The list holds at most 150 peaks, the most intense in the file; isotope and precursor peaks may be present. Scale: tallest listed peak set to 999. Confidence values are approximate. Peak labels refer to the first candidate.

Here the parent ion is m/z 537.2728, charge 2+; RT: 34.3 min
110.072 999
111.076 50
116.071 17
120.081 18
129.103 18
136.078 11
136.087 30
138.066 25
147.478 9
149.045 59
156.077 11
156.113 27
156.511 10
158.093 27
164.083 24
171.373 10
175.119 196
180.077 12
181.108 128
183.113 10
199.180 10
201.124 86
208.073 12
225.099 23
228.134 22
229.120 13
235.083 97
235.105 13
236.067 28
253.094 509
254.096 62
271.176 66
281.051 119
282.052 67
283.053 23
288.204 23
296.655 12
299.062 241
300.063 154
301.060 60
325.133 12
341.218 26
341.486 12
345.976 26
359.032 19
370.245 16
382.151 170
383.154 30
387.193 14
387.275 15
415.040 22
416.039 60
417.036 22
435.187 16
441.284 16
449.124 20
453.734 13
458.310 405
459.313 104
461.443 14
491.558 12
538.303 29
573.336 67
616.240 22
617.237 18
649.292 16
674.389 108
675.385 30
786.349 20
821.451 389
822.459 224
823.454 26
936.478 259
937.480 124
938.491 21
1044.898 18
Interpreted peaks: H immonium (110.07); b2 (253.09); y4 (458.31); y7 (821.45); y8 (936.48); y7 M+1 (822.46); y1 (175.12); b3-H2O (382.15); y8 M+1 (937.48); y6 (674.39); y4 M+1 (459.31); b2-H2O (235.08); y5 (573.34); y2-NH3 (271.18); b2 M+1 (254.10); H immonium M+1 (111.08); b3-H2O M+1 (383.15); y1-NH3 (158.09); y2 (288.20); a2 (225.10); b5 (616.24); y8 M+2 (938.49); b7 (786.35); F immonium (120.08); b5 M+1 (617.24); int. FTDA (435.19); y3-NH3 (370.25); y4-NH3 (441.28); y3 (387.28)
Proposed peptides: {"HDFTDAVIR": 0.99}
Explained intensity: 71%
Backbone bonds with an ion: 8 of 8
Source protein: Cytochrome P450 4F12 (CYP4F12, Q9HCS2)
Location: 264-272
Neutral mass: 1072.531 Da

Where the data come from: Biological source: Homo sapiens. Tandem mass spectra were obtained by HCD.